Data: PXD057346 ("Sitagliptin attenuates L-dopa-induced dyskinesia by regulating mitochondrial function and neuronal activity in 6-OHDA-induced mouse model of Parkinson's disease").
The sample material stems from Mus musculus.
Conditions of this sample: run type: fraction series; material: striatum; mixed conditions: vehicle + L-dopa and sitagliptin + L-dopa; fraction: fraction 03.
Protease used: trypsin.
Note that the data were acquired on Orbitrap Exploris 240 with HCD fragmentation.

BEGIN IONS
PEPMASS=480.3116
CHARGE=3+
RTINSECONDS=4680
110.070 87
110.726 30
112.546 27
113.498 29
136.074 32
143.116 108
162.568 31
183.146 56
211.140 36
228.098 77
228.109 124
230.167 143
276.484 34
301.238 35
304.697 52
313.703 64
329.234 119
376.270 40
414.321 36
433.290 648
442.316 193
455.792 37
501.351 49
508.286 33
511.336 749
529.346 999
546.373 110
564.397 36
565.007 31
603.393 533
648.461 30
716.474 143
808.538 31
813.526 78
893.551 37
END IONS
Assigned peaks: 183.146 is internal PL-CO, 211.140 is internal PL, 230.167 is tag ion, 301.238 is a1, 329.234 is b1, 376.270 is y1, 414.321 is a2, 433.290 is y2, 442.316 is b2, 455.792 is y7²⁺, 501.351 is a3, 511.336 is b3-H2O, 529.346 is b3, 546.373 is y3, 603.393 is y4, 716.474 is y5, 813.526 is y6, 893.551 is b7
Call: (tmt)-VISPPLGLGK(tmt)
Confidence: 99%
PTMs: a TMT 6/10/11-plex tag on the N-terminus and a TMT 6/10/11-plex tag on K10
Molecular formula: C62[13C]8H121N13[15N]2O16
Theoretical neutral mass: 1437.9325 Da
Share of listed intensity explained: 83%
Cleavages seen: 9 of 9
Source protein: Voltage-dependent P/Q-type calcium channel subunit alpha-1A (Cacna1a, P97445)
Protein positions: 1809-1818
Taxon: Mus musculus